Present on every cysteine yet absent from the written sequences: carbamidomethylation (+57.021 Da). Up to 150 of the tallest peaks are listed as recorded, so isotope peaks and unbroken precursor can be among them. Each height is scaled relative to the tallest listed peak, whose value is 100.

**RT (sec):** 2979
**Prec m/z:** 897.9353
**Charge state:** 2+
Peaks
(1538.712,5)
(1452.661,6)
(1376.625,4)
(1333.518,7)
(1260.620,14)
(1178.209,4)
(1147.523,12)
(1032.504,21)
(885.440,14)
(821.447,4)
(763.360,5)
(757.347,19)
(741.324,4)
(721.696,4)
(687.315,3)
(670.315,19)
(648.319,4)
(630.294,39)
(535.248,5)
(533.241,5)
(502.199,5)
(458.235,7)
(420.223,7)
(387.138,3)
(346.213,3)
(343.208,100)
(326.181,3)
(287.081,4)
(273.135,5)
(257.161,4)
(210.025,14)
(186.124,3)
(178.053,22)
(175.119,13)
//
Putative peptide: AGKYDLDFKSPDDPAR (prob. 0.99)
Formula: C79H119N21O27 | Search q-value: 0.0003 | Neutral mass: 1793.856 Da
Peak assignments: 175.119 y1, 186.124 int(GK), 257.161 b3, 326.181 y3-NH3, 343.208 y3, 420.223 b4, 458.235 y4, 535.248 b5, 670.315 y6, 757.347 y7, 763.360 b7, 885.440 y8, 1032.504 y9, 1260.620 y11, 1452.661 b13, 1538.712 y13

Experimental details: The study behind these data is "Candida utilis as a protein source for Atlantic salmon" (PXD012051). The analysed material came from Salmo salar. The proteins had been digested by trypsin. What were the spectra measured on? Q Exactive.